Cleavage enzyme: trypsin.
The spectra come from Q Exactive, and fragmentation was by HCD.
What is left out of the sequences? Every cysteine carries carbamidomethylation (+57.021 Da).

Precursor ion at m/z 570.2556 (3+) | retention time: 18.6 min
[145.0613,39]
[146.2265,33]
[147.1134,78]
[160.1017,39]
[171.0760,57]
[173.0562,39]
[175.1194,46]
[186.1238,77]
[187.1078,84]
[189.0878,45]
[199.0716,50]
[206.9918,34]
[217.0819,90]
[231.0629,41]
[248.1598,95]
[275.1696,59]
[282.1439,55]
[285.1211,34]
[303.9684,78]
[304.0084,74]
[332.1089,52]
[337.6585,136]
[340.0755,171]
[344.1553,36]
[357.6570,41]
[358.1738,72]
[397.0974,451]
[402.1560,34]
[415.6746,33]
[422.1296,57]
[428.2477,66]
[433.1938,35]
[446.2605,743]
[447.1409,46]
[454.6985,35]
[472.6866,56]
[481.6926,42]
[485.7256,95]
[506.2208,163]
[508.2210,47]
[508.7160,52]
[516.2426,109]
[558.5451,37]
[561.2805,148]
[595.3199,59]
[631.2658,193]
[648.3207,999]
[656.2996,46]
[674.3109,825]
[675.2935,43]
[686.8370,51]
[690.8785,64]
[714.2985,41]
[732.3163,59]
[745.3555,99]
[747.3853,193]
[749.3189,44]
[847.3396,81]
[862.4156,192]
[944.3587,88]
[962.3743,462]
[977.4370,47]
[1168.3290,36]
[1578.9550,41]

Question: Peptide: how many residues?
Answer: The peptide has 17 residues.

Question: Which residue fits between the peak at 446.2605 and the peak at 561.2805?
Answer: Peak-to-peak difference 115.0200; matches aspartate (D), residue mass 115.0269.

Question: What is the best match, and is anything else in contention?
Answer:
1. GKGDSADTDDVSDPTTK, probability 99%

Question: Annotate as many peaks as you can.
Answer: 145.0613 internal-GD-CO | 147.1134 y1 | 171.0760 b4-NH3++ | 173.0562 internal-GD | 186.1238 b2 | 187.1078 internal-VS | 189.0878 internal-DT-CO | 199.0716 internal-DT-H2O | 217.0819 internal-DT | 231.0629 internal-DD | 248.1598 y2 | 332.1089 internal-DTD | 357.6570 b8-H2O++ | 358.1738 b4 | 428.2477 y4-H2O | 446.2605 y4 | 472.6866 b10-H2O++ | 481.6926 b10++ | 516.2426 b6 | 561.2805 y5 | 631.2658 b7 | 648.3207 y6 | 714.2985 b8-H2O | 732.3163 b8 | 747.3853 y7 | 847.3396 b9 | 862.4156 y8 | 944.3587 b10-H2O | 962.3743 b10 | 977.4370 y9

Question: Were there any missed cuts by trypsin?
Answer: 1, namely after K2.

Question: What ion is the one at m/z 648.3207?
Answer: m/z 648.3207 = y6; the last 6 residues (SDPTTK), charge 1+.

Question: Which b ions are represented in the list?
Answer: b2, b4, b6, b7, b8, b9 and b10.